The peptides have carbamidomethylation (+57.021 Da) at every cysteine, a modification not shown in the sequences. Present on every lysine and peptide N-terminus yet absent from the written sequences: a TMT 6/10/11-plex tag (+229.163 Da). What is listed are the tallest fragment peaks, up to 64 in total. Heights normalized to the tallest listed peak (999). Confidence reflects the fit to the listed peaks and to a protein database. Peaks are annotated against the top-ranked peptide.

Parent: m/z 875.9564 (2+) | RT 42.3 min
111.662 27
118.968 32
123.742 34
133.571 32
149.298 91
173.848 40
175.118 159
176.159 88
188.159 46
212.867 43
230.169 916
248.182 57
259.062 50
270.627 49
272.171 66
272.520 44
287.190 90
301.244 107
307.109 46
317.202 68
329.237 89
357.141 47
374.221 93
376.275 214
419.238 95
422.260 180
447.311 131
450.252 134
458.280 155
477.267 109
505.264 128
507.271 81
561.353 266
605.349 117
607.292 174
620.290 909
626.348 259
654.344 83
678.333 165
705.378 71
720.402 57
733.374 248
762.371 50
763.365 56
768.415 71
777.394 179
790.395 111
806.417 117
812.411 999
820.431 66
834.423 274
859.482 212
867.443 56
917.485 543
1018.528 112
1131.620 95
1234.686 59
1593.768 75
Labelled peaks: 376.28: y1, 447.31: y2, 561.35: y3, 820.43: y6, 917.49: y7, 1018.53: y8, 1131.62: y9, 317.20: b1, 374.22: b2, 505.26: b3, 620.29: b4, 733.37: b5, 834.42: b6, 477.27: a3, 705.38: a5, 867.44: precursor-NH3++, 357.14: int. PGSD, 230.17: intact tag
Ranking:
1. SGMDLTPGSDNAK 99%
Molecular formula: C67[13C]8H125N17[15N]2O26S | Intensity explained: 48% | Bond coverage: 10 of 12 | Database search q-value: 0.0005

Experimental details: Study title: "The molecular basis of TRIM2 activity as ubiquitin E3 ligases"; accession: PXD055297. The study's record names Homo sapiens and Mus musculus. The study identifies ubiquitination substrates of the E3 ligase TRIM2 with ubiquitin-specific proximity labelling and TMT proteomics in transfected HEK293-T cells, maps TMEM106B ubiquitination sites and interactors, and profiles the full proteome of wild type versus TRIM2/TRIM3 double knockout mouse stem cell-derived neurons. Conditions of this sample: method: TMT isobaric labelling, high pH reversed-phase fractionation, nanoLC-MS/MS DDA; fraction: fraction 10. Digest: trypsin. For these spectra the fragmentation method was HCD.